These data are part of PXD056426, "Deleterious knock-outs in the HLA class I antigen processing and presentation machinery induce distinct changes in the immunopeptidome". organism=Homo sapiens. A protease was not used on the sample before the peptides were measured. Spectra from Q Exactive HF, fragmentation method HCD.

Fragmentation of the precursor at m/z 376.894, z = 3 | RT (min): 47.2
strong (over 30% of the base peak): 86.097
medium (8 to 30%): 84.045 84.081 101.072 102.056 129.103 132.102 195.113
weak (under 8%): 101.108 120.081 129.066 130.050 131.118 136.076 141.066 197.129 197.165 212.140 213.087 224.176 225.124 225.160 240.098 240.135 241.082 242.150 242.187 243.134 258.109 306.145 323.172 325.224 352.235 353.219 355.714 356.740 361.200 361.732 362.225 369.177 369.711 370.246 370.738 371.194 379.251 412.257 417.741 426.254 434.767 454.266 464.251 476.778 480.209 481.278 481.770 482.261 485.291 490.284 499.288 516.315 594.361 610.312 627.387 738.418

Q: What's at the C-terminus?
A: Residue: leucine or isoleucine (L/I).

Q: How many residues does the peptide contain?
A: The peptide is 9 residues long.

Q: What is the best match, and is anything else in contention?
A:
* KLQEKIQEL (confident)

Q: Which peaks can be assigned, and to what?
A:
immonium E-H2O: 84.045
immonium K-NH3: 84.081
immonium L/I: 86.097
immonium Q: 101.072
a1: 101.108
immonium E: 102.056
y1: 132.102
b2-H2O: 224.176
b2-NH3: 225.160
int. QE-H2O: 240.098
int. LQ: 242.150
b2: 242.187
y2-H2O: 243.134
int. QE: 258.109
b3-H2O: 352.235
b3-NH3: 353.219
b6-H2O++: 361.732
b6-NH3++: 362.225
b3: 370.246
b6++: 370.738
y3-H2O: 371.194
b7-NH3++: 426.254
b7++: 434.767
b4-H2O: 481.278
b4-NH3: 482.261
b8-H2O++: 490.284
b4: 499.288
b5: 627.387

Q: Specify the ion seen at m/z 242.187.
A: mz=242.187; ion=b2; description=the first 2 residues (KL), charge 1+